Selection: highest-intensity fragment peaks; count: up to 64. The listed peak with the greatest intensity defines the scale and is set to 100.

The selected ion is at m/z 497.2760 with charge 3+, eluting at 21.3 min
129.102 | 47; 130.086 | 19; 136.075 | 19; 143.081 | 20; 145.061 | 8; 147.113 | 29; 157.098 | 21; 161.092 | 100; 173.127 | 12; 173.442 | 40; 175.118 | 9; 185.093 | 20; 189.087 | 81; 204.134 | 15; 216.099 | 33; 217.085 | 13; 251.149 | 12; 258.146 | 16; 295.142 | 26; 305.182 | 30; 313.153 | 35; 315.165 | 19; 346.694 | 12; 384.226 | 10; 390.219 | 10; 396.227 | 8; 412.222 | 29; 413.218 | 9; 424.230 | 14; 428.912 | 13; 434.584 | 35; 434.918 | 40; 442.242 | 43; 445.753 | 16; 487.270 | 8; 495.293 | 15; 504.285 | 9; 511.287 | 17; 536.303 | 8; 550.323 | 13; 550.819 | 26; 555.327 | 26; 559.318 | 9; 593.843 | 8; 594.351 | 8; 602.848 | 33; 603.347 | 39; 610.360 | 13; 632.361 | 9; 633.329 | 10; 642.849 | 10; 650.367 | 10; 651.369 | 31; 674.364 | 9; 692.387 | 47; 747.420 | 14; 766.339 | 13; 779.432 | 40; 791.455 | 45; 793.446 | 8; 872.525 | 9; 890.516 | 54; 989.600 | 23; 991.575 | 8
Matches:
* TSPSQVVVHIHTGK, 0.99
Elemental formula: C65H108N20O20
Monoisotopic mass: 1488.8049 Da
Mass error: +0.9 ppm
Explained intensity: 76%
Bonds covered: 12 of 13
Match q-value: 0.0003
Protein match: Small ribosomal subunit protein uS3 (rpsC, Q8RIG1)
Observed mass: 1488.806 Da
Fragment matches: 129.102 [y1-18], 130.086 [y1-17], 147.113 [y1], 157.098 [SP-28 internal], 161.092 [a2], 185.093 [SP internal], 189.087 [b2], 204.134 [y2], 216.099 [SQ internal], 251.149 [HI internal], 258.146 [a3], 295.142 [PSQ-18 internal], 305.182 [y3], 313.153 [PSQ internal], 315.165 [SQV internal], 346.694 [y6^2], 396.227 [y7^2], 412.222 [PSQV internal], 424.230 [y4-18], 434.584 [y12^3], 434.918 [y12^3 isotope], 442.242 [y4], 495.293 [y9^2], 511.287 [PSQVV internal], 550.323 [y10-18^2], 550.819 [y10-17^2], 555.327 [y5], 559.318 [y10^2], 593.843 [y11-18^2], 602.848 [y11^2], 603.347 [y11^2 isotope], 642.849 [y12-17^2], 651.369 [y12^2], 674.364 [y6-18], 692.387 [y6], 791.455 [y7], 872.525 [y8-18], 890.516 [y8], 989.600 [y9]

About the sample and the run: The biological material was derived from Fusobacterium nucleatum subsp. nucleatum ATCC 23726. Proteins alkylated, acetone precipitated and trypsin digested; peptides desalted and analysed by nano LC-MS/MS on an Orbitrap Fusion with PicoView ion source. Experimental condition: strain: ATCC 23726. Proteins were proteolysed with trypsin. Fragmentation: HCD; instrument: Orbitrap Fusion.